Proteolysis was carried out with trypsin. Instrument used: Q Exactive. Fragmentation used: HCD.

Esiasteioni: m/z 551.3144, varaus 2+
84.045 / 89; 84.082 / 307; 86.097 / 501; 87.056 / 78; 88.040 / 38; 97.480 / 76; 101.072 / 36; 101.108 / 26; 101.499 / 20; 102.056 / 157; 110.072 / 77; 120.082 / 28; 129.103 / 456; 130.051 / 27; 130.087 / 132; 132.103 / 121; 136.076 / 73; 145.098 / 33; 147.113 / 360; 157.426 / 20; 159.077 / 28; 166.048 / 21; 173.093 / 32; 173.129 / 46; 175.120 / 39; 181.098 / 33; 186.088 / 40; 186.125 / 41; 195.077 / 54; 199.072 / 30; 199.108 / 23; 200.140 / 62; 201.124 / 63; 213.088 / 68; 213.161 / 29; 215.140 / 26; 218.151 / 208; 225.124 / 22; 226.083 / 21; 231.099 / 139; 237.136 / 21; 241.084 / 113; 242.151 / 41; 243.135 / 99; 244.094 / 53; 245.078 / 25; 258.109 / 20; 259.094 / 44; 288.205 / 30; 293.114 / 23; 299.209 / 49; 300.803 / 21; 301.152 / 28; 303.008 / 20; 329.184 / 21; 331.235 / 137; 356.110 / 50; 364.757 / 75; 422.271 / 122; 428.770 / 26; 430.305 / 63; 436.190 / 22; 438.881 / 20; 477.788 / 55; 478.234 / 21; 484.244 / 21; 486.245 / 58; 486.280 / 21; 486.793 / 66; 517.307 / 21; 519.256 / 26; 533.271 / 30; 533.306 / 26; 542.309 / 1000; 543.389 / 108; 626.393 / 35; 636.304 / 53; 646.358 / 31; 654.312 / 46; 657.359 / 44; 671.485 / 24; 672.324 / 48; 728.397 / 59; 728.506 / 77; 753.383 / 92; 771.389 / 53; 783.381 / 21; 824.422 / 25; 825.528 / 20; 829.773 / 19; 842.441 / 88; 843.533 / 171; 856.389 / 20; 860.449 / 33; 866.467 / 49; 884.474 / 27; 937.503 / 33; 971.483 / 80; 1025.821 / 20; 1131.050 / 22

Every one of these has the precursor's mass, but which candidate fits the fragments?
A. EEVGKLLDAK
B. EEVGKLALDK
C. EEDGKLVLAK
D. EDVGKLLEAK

Answer C: EEDGKLVLAK.

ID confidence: 99%
Fragment annotation: 84.045 E-H2O immonium | 84.082 K-NH3 immonium | 86.097 L/I immonium | 88.040 D immonium | 101.108 K immonium | 102.056 a(1) | 129.103 y(1)-H2O | 130.087 y(1)-NH3 | 147.113 y(1) | 186.125 int GK | 200.140 y(2)-H2O | 201.124 y(2)-NH3 | 213.161 int LV | 218.151 y(2) | 231.099 a(2) | 241.084 b(2)-H2O | 245.078 int ED | 259.094 b(2) | 299.209 int GKL | 301.152 int DGK | 331.235 y(3) | 356.110 b(3)-H2O | 364.757 y(7)++ | 422.271 y(8)++ | 430.305 y(4) | 477.788 y(9)-H2O++ | 486.793 y(9)++ | 542.309 precursor-H2O++ | 543.389 y(5) | 654.312 b(6)-H2O | 671.485 y(6) | 672.324 b(6) | 728.506 y(7) | 753.383 b(7)-H2O | 771.389 b(7) | 825.528 y(8)-H2O | 843.533 y(8) | 866.467 b(8)-H2O | 884.474 b(8) | 937.503 b(9)-H2O